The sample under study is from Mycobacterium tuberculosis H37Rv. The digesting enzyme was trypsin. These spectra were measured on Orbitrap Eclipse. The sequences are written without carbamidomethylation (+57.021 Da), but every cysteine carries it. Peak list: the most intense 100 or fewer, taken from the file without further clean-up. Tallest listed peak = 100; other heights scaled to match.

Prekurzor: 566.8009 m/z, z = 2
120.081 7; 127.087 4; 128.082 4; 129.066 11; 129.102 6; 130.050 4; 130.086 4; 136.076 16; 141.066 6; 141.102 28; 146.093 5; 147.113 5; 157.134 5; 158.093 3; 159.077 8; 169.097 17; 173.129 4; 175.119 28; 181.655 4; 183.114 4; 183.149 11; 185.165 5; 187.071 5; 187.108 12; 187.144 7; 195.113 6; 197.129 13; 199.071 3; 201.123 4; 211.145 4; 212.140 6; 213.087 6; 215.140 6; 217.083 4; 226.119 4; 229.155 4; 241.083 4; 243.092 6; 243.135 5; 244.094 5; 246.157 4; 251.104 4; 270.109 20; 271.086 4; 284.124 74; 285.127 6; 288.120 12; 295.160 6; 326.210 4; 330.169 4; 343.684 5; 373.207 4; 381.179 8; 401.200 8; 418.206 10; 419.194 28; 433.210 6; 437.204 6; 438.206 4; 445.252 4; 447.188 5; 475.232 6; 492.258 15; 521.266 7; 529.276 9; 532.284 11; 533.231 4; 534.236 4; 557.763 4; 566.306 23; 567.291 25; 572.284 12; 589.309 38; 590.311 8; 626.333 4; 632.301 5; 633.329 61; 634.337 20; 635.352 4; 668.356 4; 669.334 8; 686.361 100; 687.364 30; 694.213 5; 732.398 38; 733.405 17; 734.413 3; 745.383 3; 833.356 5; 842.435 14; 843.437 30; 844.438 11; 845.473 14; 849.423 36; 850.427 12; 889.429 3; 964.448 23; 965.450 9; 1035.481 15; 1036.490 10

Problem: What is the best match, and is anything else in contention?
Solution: ASELVTSAQAR
Confidence: high, 99%
Alternatives: none in contention

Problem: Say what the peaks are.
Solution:
* 633.33 = y6
* 732.40 = y7
* 175.12 = y1
* 634.34 = y6 isotope
* 270.11 = b3-H2O
* 733.41 = y7 isotope
* 845.47 = y8
* 288.12 = b3
* 532.28 = y5
* 159.08 = b2
* 401.20 = b4
* 141.07 = b2-H2O
* 246.16 = y2
* 330.17 = internal SEL
* 373.21 = a4
* 445.25 = y4
* 158.09 = y1-NH3
* 734.41 = y7 2nd isotope

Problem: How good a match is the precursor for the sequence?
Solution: The calculated m/z is 566.8015, so the error is -1.0 ppm.

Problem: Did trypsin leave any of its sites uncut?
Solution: Count: 0.

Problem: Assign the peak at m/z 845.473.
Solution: At m/z 845.473 the ion is y8, which denotes the last 8 residues (LVTSAQAR), charge 1+.